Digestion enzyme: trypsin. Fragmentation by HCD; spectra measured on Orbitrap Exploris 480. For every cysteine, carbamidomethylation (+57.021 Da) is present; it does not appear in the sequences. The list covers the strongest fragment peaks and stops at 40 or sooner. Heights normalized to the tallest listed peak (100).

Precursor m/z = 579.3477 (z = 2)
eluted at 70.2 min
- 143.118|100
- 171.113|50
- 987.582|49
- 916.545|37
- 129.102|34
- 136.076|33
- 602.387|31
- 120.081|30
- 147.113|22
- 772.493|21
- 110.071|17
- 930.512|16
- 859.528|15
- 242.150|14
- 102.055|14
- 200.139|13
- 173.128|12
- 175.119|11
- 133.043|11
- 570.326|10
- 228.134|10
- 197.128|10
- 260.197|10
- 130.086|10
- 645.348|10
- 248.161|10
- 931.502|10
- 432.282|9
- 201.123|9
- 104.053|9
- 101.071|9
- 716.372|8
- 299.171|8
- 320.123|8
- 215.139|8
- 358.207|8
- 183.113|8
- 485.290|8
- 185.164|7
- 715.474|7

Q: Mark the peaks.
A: y1 at 147.113; y2 at 248.161; y4 at 432.282; y6 at 602.387; y7 at 715.474; y8 at 772.493; y9 at 859.528; y10 at 916.545; y11 at 987.582; b2 at 171.113; b3 at 242.150; b4 at 299.171; y1-H2O at 129.102; y1-NH3 at 130.086; y11-H2O++ at 485.290; a2 at 143.118; internal LT-H2O at 197.128; internal LT at 215.139; internal GIG at 228.134

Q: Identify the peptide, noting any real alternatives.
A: GIAGSGIGLALTK, 99%

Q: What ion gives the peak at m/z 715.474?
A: The ion y7 gives the peak at m/z 715.474; it corresponds to the last 7 residues (IGLALTK), charge 1+.